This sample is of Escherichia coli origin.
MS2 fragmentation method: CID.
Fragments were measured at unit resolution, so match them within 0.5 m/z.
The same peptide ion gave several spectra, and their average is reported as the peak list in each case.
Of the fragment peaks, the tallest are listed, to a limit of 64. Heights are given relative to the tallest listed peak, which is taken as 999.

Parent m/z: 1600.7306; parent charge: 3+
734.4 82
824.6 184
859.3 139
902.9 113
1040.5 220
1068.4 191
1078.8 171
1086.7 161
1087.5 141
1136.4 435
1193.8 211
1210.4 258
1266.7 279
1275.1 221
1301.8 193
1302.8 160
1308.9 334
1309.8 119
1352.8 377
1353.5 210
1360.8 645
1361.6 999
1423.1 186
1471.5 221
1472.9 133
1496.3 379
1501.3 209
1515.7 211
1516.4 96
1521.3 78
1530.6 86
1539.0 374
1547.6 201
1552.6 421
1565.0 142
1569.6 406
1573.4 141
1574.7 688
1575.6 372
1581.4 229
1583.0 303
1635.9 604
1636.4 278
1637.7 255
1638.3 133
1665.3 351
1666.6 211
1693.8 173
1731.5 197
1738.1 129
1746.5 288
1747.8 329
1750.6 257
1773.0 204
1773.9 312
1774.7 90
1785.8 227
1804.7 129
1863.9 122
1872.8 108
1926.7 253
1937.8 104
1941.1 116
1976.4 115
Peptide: TLAAQFNRPGHDIVDHYTYAFMGDGC[Carbamidomethyl]MMEGISHEVC[Carbamidomethyl]SLAGTLK
ID confidence: 90%
Formula: C207H315N57O65S5 | Calculated mass: 4799.1699 Da | Intensity explained: 32% | Bond coverage: 12 of 42 | Protein's organism: Escherichia coli | Residues whose order the peaks leave open: T1-G10, D12-D15, Y17-A20, F21-M22, G23-D24, G25-E29, S32-E34, C36-K43
Fragment matches: 1040.5 y19++, 1136.4 b20++, 1193.8 b11, 1275.1 b22++, 1301.8 y12, 1302.8 y12 13C, 1361.6 b24++, 1583.0 y28++, 1635.9 b15, 1665.3 b29++, 1693.8 b30++, 1750.6 b31++, 1773.0 b16, 1804.7 y32++, 1863.9 y33-H2O++, 1872.8 y33++, 1926.7 b34++, 1976.4 b35++